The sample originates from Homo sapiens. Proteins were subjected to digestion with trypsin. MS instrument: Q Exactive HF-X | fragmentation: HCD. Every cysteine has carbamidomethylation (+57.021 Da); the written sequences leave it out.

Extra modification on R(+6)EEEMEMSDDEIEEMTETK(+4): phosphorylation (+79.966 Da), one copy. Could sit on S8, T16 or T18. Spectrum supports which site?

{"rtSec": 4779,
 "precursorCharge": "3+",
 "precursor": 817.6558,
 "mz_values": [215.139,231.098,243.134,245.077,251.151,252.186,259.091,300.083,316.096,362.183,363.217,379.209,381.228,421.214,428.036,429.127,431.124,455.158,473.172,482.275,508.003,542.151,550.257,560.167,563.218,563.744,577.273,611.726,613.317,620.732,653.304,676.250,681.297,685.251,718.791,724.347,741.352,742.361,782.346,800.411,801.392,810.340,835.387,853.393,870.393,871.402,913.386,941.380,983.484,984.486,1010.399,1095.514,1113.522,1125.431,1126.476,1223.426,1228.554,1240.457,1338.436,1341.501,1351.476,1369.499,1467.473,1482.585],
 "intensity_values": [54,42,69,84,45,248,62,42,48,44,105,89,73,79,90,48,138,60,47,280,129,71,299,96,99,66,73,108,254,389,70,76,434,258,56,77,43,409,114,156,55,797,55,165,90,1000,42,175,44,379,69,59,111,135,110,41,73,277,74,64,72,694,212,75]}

Localization to S8 is in line with y6 at 742.361, y7 at 871.402 and y8 at 984.486; localization to T16 is not. Putting the modification on S8 matches y6 at 742.361, y7 at 871.402 and y8 at 984.486; putting it on T18 does not. S8 is the site: R(+6)EEEMEMS(ph)DDEIEEMTETK(+4).

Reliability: 99%
Peaks accounted for:
mz,ion
871.402,y7
810.340,b6
1369.499,b11-H3PO4
681.297,b5
742.361,y6
620.732,b10-H3PO4++
984.486,y8
550.257,b4
482.275,y4
1240.457,b10-H3PO4
685.251,b11-H3PO4++
613.317,y5
252.186,y2
1467.473,b11
941.380,b7
853.393,y7-H2O
1125.431,b9-H3PO4
782.346,a6
1113.522,y9
363.217,y3-H2O
563.218,b9-H3PO4++
245.077,int DE
421.214,b3
724.347,y6-H2O
1482.585,b12-H3PO4
1338.436,b10
381.228,y3
1228.554,y10
653.304,a5
243.134,int EI
1010.399,b8-H3PO4
259.091,int EE
1095.514,y9-H2O
215.139,int EI-CO
913.386,a7
231.098,int TE